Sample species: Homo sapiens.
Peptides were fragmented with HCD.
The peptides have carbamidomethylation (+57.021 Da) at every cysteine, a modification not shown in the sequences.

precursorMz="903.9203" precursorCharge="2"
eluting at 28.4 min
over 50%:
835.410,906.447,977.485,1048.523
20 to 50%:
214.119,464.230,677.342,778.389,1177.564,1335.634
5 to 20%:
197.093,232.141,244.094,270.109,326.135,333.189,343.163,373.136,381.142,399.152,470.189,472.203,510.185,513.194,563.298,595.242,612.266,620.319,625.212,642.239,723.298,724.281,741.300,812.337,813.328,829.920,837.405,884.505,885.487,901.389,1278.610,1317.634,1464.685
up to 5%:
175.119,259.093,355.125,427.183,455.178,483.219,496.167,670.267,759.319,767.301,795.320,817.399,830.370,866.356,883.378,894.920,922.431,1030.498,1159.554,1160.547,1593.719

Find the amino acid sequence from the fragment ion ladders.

Neutral precursor mass: 1805.826 Da, from m/z 903.9203 at charge 2+.

y series, read from the C-terminus, starting from water plus a proton (19.018):
y1 175.119: +156.101 = R
y2 232.141: +57.022 = G
y3 333.189: +101.048 = T
y4 464.230: +131.041 = M
y5 563.298: +99.068 = V
y6 620.319: +57.021 = G
y7 677.342: +57.023 = G
y8 778.389: +101.047 = T
y9 835.410: +57.021 = G
y10 906.447: +71.037 = A
y11 977.485: +71.038 = A
y12 1048.523: +71.038 = A
y13 1177.564: +129.041 = E
y14 1278.610: +101.046 = T
y15 1335.634: +57.024 = G
y16 1464.685: +129.051 = E
y17 1593.719: +129.034 = E
Subtract the last y ion from the whole peptide (MH+): 213.11 = maybe G + R, or N + V; order not shown

In the b series, reading runs from the N-terminus and begins at a proton (1.007):
b2 214.119: +213.112 = maybe G + R, or N + V; order not shown
b3 343.163: +129.044 = E
b4 472.203: +129.040 = E
b? 759.319: +287.116 = maybe T + W; order not shown
b? 901.389: +142.070 = tentatively A + A

What the steps support is [gap 213.112]EEGTEAAAGTGGVMTGR; they leave the rest open.

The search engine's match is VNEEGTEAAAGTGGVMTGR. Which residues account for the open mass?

213.112 = VN (calculated 213.111)
The whole peptide comes to 1805.821 Da, against 1805.826 measured.

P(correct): 99%
Annotation:
175.12 y1+
232.14 y2+
333.19 y3+
464.23 y4+
563.30 y5+
620.32 y6+
677.34 y7+
778.39 y8+
835.41 y9+
906.45 y10+
977.49 y11+
1048.52 y12+
1177.56 y13+
1278.61 y14+
1335.63 y15+
1464.69 y16+
1593.72 y17+
214.12 b2+
343.16 b3+
472.20 b4+
759.32 b7+
901.39 b9+
817.40 y9-H2O+
1159.55 y13-H2O+
1160.55 y13-NH3+
1317.63 y15-H2O+
197.09 b2-NH3+
326.14 b3-NH3+
455.18 b4-NH3+
612.27 b6-H2O+
741.30 b7-H2O+
812.34 b8-H2O+
813.33 b8-NH3+
883.38 b9-H2O+
894.92 prec-H2O++
244.09 internal NE
259.09 internal EE
355.13 internal NEE-H2O
373.14 internal NEE